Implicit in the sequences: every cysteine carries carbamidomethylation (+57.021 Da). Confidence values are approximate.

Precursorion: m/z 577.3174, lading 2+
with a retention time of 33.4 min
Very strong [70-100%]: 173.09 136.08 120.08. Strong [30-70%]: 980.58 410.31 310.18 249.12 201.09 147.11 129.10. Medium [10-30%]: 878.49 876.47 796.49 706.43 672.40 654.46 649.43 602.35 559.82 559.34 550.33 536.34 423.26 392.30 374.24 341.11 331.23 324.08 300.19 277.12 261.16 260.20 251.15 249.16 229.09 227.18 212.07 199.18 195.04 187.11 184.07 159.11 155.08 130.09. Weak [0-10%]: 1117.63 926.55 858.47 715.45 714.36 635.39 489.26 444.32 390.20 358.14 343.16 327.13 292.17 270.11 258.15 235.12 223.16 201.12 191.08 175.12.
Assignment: NNEFLLIYK
ID confidence: firm
Mods: none | Monoisotopic mass: 1152.6179 Da | Bond coverage: 7 of 8 | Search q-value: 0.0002 | Stretches of unproven order: none
Interpreted peaks: 120.08 (immonium F); 129.10 (y1-H2O); 130.09 (y1-NH3); 136.08 (immonium Y); 147.11 (y1); 212.07 (b2-NH3); 229.09 (b2); 310.18 (y2); 341.11 (b3-NH3); 358.14 (b3); 374.24 (internal-FLL); 390.20 (internal-EFL); 423.26 (y3); 536.34 (y4); 649.43 (y5); 714.36 (b6-NH3); 796.49 (y6)
Further peaks fit a co-eluting peptide: AESVIIHPNDPILALK (3+), giving 201.09 (b2); 260.20 (y2); 331.23 (y3); 444.32 (y4); 654.46 (y6); 980.58 (y9); 1117.63 (y10)

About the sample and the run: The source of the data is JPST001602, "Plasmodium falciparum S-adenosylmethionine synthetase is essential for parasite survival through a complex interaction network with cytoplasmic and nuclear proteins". The sample: organism: Plasmodium falciparum; strain: NF54; extract: streptavidin pull-down of biotinylated proteins; method: nanoLC-MS/MS Orbitrap Exploris 480 DDA positive mode. Proteolysis was carried out with trypsin. Which fragmentation method? HCD.